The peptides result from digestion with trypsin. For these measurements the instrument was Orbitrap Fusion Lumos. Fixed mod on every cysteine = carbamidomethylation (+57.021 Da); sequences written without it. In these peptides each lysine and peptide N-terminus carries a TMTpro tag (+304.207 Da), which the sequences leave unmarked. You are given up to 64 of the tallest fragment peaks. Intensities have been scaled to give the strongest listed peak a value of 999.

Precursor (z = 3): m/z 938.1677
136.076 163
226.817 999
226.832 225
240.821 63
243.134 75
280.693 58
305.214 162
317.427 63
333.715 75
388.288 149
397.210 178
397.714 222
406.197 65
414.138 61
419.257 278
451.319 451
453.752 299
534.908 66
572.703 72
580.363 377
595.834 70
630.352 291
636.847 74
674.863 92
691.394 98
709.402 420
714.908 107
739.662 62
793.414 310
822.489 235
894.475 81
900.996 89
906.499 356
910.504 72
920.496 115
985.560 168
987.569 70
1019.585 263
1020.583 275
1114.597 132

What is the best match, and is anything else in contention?
NPNYLISTTGGYLEYLEEK
Certainty: 99%

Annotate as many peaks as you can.
451.319 [y1], 580.363 [y2], 709.402 [y3], 822.489 [y4], 985.560 [y5], 1114.597 [y6], 419.257 [b1], 630.352 [b3], 793.414 [b4], 906.499 [b5], 1019.585 [b6], 691.394 [y3-H2O], 243.134 [internal LE], 406.197 [internal YLE], 136.076 [imm Y], 305.214 [intact tag], 1020.583 [b6 isotope]

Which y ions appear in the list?
y1, y2, y3, y4, y5 and y6.

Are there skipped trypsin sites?
No site was missed.